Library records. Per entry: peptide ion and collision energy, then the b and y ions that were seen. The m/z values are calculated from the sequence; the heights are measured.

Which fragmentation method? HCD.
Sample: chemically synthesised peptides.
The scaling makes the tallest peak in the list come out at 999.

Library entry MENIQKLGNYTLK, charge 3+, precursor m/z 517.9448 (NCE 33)
147.1128[160] y1, 260.1969[130] y2, 261.0904[569] b2, 361.2445[130] y3,
372.6891[30] b6^2+, 468.7793[30] y8^2+, 524.3079[170] y4, 589.3506[40] y10^2+,
638.3508[140] y5, 646.3721[70] y11^2+, 695.3723[999] y6, 710.8934[20] y12^2+,
744.3709[70] b6, 808.4564[430] y7, 936.5513[30] y8, 1064.6099[10] y9

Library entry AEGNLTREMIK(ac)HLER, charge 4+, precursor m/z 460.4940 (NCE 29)
175.1190[150] y1, 201.0870[210] b2, 277.6559[210] y4^2+, 304.1616[110] y2,
362.7086[120] y5^2+, 417.2456[260] y3, 419.2507[40] y6^2+, 452.2469[80] y10^3+,
484.7709[40] y7^2+, 489.9415[80] y11^3+, 527.9559[90] y12^3+, 546.9630[999] y13^3+,
554.3045[440] y4, 589.9772[200] y14^3+, 627.3428[40] y9^2+, 677.8666[260] y10^2+,
724.4100[230] y5, 734.4086[200] y11^2+, 791.4301[60] y12^2+, 819.9409[50] y13^2+,
837.4941[40] y6

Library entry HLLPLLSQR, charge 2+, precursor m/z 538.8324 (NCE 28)
175.1190[20] y1, 251.1503[714] b2, 252.1505[61] y4^2+, 357.2189[31] y6^2+,
364.2343[316] b3, 390.2096[20] y3, 503.2936[20] y4, 616.3777[20] y5,
687.4552[10] b6, 713.4304[999] y6, 826.5145[928] y7, 939.5986[245] y8

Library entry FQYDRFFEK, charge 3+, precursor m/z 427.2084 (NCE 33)
147.1128[999] y1, 276.1343[190] b2, 276.1554[140] y2, 363.7003[220] y5^2+,
421.2138[100] y6^2+, 423.2238[120] y3, 502.7455[729] y7^2+, 566.7747[160] y8^2+,
570.2922[130] y4, 710.3256[100] b5, 726.3933[120] y5, 841.4203[430] y6,
857.3940[100] b6, 1004.4625[230] b7

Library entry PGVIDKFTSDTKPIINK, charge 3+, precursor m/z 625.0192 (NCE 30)
147.1128[460] y1, 155.0815[120] b2, 254.1499[240] b3, 261.1557[999] y2,
292.6920[60] y5^2+, 367.2340[110] b4, 374.2398[529] y3, 482.2609[240] b5,
487.3239[50] y4, 530.7691[70] b10^2+, 581.2930[50] b11^2+, 584.3766[839] y5,
610.3559[450] b6, 632.3508[120] y11^2+, 645.3405[410] b12^2+, 693.8668[370] b13^2+,
750.4089[609] b14^2+, 757.4243[110] b7, 806.9509[230] b15^2+, 858.4720[140] b8,
863.9724[270] b16^2+, 888.4987[330] y16^2+, 1060.5310[100] b10, 1161.5786[60] b11,
1289.6736[100] b12

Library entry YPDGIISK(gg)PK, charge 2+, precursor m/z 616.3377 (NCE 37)
147.1128[100] y1, 244.1656[999] y2, 261.1234[150] b2, 376.1503[110] b3,
433.1718[170] b4, 486.3035[380] y3, 534.8060[260] y9^2+, 546.2559[80] b5,
573.3355[809] y4, 659.3399[30] b6, 686.4196[959] y5, 799.5036[130] y6,
856.5251[480] y7, 971.5520[679] y8, 988.5098[10] b8, 1068.6047[120] y9

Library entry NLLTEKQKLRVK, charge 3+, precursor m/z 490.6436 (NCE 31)
228.1343[150] b2, 341.2183[40] b3, 402.2823[20] y3, 450.3111[70] y7^2+,
514.8324[60] y8^2+, 515.3664[40] y4, 565.3562[390] y9^2+, 621.8983[999] y10^2+,
643.4614[30] y5, 662.4090[20] b11^2+, 678.4403[100] y11^2+, 771.5200[40] y6

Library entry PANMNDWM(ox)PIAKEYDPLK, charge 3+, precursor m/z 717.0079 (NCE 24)
147.1128[143] y1, 169.0972[285] b2, 283.1401[143] b3, 357.2496[999] y3,
753.8867[285] y12^2+, 811.4001[143] y13^2+, 868.4216[285] y14^2+, 896.8871[856] b15^2+,
990.9633[428] y16^2+, 1026.4819[143] y17^2+

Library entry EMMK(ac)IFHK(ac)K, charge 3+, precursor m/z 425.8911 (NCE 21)
147.1128[10] y1, 227.6423[20] y3^2+, 261.0904[10] b2, 301.1765[90] y4^2+,
317.2183[30] y2, 357.7185[350] y5^2+, 442.7713[779] y6^2+, 454.2773[70] y3,
508.2915[999] y7^2+, 573.8118[60] y8^2+, 601.3456[70] y4, 714.4297[50] y5

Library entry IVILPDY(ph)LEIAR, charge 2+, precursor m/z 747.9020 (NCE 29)
175.1190[10] y1, 213.1598[400] b2, 246.1561[10] y2, 326.2438[390] b3,
359.2401[20] y3, 439.3279[40] b4, 488.2827[10] y4, 528.7417[500] y8^2+,
585.2838[190] y9^2+, 844.3964[40] y6, 959.4234[40] y7, 1056.4762[999] y8,
1169.5602[220] y9, 1282.6443[120] y10

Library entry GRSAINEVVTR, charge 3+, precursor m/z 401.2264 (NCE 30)
175.1190[220] y1, 188.1212[20] y3^2+, 214.1299[10] b2, 237.6554[10] y4^2+,
276.1666[240] y2, 301.1619[30] b3, 364.6879[30] b7^2+, 372.1990[330] b4,
375.2350[999] y3, 474.3035[330] y4, 485.2831[250] b5, 599.3260[220] b6,
603.3461[130] y5, 717.3890[60] y6, 728.3686[260] b7, 827.4370[10] b8

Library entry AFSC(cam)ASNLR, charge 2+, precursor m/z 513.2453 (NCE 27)
175.1190[50] y1, 219.1128[270] b2, 288.2030[30] y2, 306.1448[60] b3,
360.6765[100] y6^2+, 402.2459[30] y3, 404.1925[230] y7^2+, 477.7267[80] y8^2+,
489.2780[220] y4, 560.3151[380] y5, 720.3458[260] y6, 807.3777[999] y7

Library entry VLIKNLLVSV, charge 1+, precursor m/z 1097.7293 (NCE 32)
205.1183[10] y2, 213.1598[410] b2, 326.2438[200] b3, 454.3388[110] b4,
568.3817[999] b5, 681.4658[809] b6, 772.4927[140] y7, 794.5499[500] b7,
885.5768[30] y8, 893.6182[470] b8, 980.6503[100] b9, 998.6608[20] y9

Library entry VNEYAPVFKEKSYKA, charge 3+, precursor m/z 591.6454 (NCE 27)
214.1186[380] b2, 218.1499[60] y2, 343.1612[130] b3, 381.2133[10] y3,
468.2453[30] y4, 500.7767[20] y8^2+, 550.3110[30] y9^2+, 596.3402[30] y5,
598.8373[619] y10^2+, 634.3559[589] y11^2+, 715.8876[599] y12^2+, 725.3828[30] y6,
780.4089[999] y13^2+, 837.4303[669] y14^2+, 853.4778[30] y7, 1000.5462[40] y8,
1196.6674[80] y10, 1267.7045[10] y11